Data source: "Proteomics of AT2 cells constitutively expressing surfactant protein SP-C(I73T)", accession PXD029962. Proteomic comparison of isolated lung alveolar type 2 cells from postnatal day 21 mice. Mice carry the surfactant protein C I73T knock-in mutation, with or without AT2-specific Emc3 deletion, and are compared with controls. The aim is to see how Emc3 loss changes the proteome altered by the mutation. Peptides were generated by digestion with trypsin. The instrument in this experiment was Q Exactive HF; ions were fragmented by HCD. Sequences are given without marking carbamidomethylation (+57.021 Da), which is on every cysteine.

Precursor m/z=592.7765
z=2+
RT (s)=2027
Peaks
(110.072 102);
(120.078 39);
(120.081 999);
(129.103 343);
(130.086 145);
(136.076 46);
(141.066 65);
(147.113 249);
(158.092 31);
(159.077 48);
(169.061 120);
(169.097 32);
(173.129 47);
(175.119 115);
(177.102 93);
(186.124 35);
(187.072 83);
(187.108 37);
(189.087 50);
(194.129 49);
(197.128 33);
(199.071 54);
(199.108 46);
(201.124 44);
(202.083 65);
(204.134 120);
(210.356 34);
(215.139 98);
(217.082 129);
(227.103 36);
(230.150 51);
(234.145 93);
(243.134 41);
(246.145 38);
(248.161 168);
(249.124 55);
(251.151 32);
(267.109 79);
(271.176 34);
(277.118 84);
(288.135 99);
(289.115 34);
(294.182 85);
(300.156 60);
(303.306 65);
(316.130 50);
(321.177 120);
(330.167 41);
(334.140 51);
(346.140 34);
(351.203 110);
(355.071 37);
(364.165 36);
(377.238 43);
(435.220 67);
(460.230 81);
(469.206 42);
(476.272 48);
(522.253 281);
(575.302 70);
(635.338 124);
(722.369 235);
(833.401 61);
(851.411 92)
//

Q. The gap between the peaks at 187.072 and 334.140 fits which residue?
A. The gap is 147.068, which matches phenylalanine (F), residue mass 147.068.

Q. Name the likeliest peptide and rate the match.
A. EGFESISNSSK
Match probability: 0.99

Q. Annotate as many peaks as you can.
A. 120.081 [Imm-F], 129.103 [y(1)-H2O], 522.253 [y(5)], 147.113 [y(1)], 722.369 [y(7)], 130.086 [y(1)-NH3], 217.082 [int. ES], 635.338 [y(6)], 169.061 [b(2)-H2O], 321.177 [y(3)], 234.145 [y(2)], 851.411 [y(8)], 277.118 [int. FE], 187.072 [b(2)], 435.220 [y(4)], 202.083 [int. SN], 833.401 [y(8)-H2O], 249.124 [int. FE-CO], 199.071 [int. ES-H2O], 334.140 [b(3)], 189.087 [int. ES-CO], 316.130 [b(3)-H2O], 159.077 [a(2)], 173.129 [int. SI-CO], 201.124 [int. SI], 330.167 [int. ESI], 289.115 [int. SNS]

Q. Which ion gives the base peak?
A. Ion Imm-F is the peak at m/z 120.081: the immonium ion of phenylalanine.

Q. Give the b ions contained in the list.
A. b2 and b3.

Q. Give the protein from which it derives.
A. Conserved oligomeric Golgi complex subunit 1 (Cog1, Q9Z160), residues 431 to 441 (shared; other genes: 1).

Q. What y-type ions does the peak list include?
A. y1, y2, y3, y4, y5, y6, y7 and y8.